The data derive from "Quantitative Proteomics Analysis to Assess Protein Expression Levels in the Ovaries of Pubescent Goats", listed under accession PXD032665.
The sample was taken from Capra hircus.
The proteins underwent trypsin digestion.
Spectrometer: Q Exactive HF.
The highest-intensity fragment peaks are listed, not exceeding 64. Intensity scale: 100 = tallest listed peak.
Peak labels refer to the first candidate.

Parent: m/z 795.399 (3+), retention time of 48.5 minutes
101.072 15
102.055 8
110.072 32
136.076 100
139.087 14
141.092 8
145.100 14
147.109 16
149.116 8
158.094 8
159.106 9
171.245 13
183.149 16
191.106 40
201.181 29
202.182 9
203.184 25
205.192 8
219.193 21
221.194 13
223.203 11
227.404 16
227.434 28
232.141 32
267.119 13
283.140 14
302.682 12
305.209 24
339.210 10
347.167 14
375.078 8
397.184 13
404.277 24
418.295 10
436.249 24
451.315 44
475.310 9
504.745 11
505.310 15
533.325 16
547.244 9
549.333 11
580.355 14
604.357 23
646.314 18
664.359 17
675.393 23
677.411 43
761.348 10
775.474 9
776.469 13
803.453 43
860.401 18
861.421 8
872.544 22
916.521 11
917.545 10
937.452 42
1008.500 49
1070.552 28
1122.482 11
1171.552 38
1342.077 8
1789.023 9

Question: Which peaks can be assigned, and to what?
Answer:
imm. Y 136.076
b7 1008.500
y1 451.315
y3 677.411
b6 937.452
b8 1171.552
tag ion 305.209
b1 436.249
b3 664.359
y2 580.355
b2 549.333
y3^2 339.210
imm. E 102.055

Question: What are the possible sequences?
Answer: [+304.2054]-MIDTGDAYIYMEPEK[+304.2054] - 0.99
Another precursor seems to contribute: [+304.2054]-VEAAQLPGQNPIVDVAEDGR [z=3] - y3 347.167, y5 547.244, b3 604.357, y6 646.314, b4 675.393, b5 803.453, y8 860.401